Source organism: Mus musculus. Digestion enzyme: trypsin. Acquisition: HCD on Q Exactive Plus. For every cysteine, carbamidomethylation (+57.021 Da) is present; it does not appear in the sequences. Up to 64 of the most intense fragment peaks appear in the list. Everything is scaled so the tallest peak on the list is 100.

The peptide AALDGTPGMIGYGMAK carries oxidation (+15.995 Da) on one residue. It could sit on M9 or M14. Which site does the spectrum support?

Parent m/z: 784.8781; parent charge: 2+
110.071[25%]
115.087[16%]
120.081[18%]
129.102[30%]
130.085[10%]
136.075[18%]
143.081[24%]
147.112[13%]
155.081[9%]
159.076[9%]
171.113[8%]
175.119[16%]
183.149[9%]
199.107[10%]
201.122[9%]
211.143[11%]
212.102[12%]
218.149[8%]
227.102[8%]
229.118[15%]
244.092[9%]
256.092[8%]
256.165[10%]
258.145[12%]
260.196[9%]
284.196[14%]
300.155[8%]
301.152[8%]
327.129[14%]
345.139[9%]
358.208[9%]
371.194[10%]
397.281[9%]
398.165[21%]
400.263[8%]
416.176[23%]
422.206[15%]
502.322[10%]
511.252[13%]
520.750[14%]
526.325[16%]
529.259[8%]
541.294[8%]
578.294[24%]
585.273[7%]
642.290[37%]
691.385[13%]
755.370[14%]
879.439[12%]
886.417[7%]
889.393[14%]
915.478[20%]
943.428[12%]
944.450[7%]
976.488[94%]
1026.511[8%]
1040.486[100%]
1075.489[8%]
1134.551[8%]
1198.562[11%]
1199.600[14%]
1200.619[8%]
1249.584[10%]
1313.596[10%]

What is seen for y4 at 422.206, y6 at 642.290 and y7 at 755.370 fits M14 and does not fit M9. The site is M14: AALDGTPGMIGYGM(ox)AK.

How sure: near certain
Annotated peaks: y10 (1040.486); y10-CH4SO (976.488); y6 (642.290); y1-H2O (129.102); y6-CH4SO (578.294); b2 (143.081); imm. Y (136.075); a2 (115.087); y4 (422.206); y10++ (520.750); y7 (755.370); y1 (147.112); b6-H2O (511.252); y9-CH4SO (879.439); y9 (943.428); y12 (1198.562); b4 (371.194); y13-CH4SO (1249.584); b3 (256.165); y1-NH3 (130.085); y13 (1313.596); y4-CH4SO (358.208); y2-NH3 (201.122); y2 (218.149); b6 (529.259); int ALD (300.155); y8 (886.417); y5 (585.273)